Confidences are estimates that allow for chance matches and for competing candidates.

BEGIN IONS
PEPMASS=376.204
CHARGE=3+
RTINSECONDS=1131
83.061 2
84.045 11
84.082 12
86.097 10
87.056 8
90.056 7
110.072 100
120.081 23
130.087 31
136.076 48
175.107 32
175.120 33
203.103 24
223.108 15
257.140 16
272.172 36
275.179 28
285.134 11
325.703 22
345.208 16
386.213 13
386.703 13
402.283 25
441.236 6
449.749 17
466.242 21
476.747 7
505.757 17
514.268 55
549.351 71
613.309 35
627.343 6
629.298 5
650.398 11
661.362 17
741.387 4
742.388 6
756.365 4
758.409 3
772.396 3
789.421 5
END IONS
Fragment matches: 175.120 (y1 +R) | 272.172 (y2 +P) | 386.213 (y3 +N) | 629.298 (y5 +EN) | 742.388 (y6 +I) | 449.749 (y7 2+ +R) | 514.268 (y8 2+ +E) | 627.343 (b5) | 741.387 (b6 +N) | 476.747 (b8 2+ +NP) | 441.236 (y7-NH3 2+) | 505.757 (y8-NH3 2+) | 84.045 (imm(E-H2O)) | 86.097 (imm(L/I)) | 87.056 (imm(N))
ID: VERIENNPR (very high, 99%)
Protein's organism: Mus musculus | Precursor neutral mass: 1125.590 Da | Stretches of unproven order: none

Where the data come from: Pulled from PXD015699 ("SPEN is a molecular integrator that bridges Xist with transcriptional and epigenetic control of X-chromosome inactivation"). The sample analysed here came from Mus musculus. Enzymatic digestion was performed using trypsin. Acquisition: HCD on Q Exactive HF-X.